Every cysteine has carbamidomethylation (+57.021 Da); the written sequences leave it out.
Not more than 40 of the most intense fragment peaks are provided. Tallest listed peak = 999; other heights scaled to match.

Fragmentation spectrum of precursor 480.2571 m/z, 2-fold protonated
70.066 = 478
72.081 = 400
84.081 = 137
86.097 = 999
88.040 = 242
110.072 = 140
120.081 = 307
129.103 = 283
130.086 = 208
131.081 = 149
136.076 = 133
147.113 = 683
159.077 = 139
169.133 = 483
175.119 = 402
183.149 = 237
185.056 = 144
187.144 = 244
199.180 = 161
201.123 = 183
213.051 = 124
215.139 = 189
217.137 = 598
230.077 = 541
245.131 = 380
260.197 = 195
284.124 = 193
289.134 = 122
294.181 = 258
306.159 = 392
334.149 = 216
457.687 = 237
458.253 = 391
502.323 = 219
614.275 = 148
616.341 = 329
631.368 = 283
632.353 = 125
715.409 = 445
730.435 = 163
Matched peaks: 86.097 imm. L/I; 147.113 y1; 230.077 b2; 72.081 imm. V; 129.103 y1-18; 631.368 y5; 88.040 a1; 502.323 y4; 130.086 y1-17; 260.197 y2; 730.435 y6; 84.081 imm. K-17; 213.051 b2-17
Peptide candidates:
#1 DNVEEIIK, confident, 99%
Precursor error: +2.6 ppm; Share of listed intensity explained: 38%; Backbone bonds with an ion: 5 of 7; Organism: Psylliodes chrysocephalus; Precursor neutral mass: 958.500 Da; Order not fixed by the main ion series: D1-N2, E5-I6

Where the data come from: Taxon: Psylliodes chrysocephalus. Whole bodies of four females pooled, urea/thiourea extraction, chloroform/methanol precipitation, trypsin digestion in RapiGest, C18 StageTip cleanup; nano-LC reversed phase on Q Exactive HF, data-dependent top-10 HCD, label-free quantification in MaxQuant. Sample conditions: material: whole body, adult females (pool of 4). Proteolytic enzyme: trypsin. These are HCD spectra.